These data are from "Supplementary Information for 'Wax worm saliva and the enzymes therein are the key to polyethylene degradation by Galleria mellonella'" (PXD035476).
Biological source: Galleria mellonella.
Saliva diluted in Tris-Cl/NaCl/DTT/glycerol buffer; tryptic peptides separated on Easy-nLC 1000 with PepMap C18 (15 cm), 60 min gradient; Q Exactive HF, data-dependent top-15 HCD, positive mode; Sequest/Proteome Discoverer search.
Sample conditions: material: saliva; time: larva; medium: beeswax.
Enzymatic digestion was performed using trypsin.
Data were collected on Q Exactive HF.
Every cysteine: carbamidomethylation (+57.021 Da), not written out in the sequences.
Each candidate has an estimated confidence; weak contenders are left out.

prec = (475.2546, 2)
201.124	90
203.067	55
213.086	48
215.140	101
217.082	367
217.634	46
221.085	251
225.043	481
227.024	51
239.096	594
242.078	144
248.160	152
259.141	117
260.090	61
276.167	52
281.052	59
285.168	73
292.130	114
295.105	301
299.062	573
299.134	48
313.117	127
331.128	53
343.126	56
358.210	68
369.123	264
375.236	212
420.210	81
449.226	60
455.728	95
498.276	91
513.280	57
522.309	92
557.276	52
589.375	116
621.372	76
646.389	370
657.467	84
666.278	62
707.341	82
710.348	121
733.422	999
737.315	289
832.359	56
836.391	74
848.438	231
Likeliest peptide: TDSGLTVTR [99%]
PTMs: none | Formula: C38H68N12O16 | Monoisotopic mass: 948.4876 Da | Explained intensity: 32% | Cleavages seen: 4 of 8 | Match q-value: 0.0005 | Source protein: Electron transfer flavoprotein subunit beta (LOC113519660, A0A6J1WWU4) | Location: 154-162 | Neutral mass: 948.495 Da | Stretches of unproven order: T1-D2, G4-T6, T8-R9
Ion assignments: 217.082 b(2)+ | 242.078 internal-DSG-H2O | 259.141 y(2)-NH3+ | 260.090 internal-DSG | 276.167 y(2)+ | 343.126 b(4)-H2O+ | 358.210 y(3)-NH3+ | 375.236 y(3)+ | 646.389 y(6)+ | 733.422 y(7)+